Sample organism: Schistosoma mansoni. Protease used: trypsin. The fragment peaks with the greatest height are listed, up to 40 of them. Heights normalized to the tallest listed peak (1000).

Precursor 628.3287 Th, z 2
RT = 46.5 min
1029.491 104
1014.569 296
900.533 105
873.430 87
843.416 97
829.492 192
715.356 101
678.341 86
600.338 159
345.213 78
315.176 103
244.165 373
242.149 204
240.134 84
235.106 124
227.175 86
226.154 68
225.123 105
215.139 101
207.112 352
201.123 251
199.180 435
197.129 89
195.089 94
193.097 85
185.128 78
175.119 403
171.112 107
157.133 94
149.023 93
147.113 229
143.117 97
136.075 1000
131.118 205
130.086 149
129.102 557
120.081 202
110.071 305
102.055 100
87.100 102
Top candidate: GHIVC[Carbamidomethyl]VSSIAGR (45%); or EIDDSINKPPK (15%); or anything else (40%)
Marked peaks for the leading candidate: 110.071 = imm(H); 175.119 = y1; 195.089 = b2